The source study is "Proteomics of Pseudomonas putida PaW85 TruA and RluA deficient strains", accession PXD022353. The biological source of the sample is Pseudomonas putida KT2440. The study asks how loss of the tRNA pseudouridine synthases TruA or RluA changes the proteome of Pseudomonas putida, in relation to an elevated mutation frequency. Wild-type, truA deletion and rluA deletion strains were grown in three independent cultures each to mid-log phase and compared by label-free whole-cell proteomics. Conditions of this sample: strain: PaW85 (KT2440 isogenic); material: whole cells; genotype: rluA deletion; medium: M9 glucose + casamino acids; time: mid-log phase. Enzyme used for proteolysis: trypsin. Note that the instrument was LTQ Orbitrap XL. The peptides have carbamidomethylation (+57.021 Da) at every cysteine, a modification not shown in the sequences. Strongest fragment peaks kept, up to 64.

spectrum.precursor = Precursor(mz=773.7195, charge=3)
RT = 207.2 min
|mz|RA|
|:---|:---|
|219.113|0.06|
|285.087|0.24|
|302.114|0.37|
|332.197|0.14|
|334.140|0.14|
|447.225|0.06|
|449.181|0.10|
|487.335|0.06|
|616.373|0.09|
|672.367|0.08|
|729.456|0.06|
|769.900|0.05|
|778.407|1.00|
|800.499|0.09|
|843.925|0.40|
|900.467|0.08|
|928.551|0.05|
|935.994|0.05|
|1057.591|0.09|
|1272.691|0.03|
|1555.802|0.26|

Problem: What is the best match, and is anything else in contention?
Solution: WDFALMPDASQEQALEALRK [near certain, 99%]

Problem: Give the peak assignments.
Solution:
- 487.335: y4
- 616.373: y5
- 729.456: y6
- 800.499: y7
- 928.551: y8
- 1057.591: y9
- 1272.691: y11
- 672.367: y12++
- 1555.802: y14
- 778.407: y14++
- 843.925: y15++
- 900.467: y16++
- 935.994: y17++
- 302.114: b2
- 449.181: b3
- 769.900: y14-NH3++
- 219.113: internal FA
- 332.197: internal FAL
- 334.140: internal DFA
- 447.225: internal DFAL

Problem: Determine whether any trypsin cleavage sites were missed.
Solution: 1 (after R19).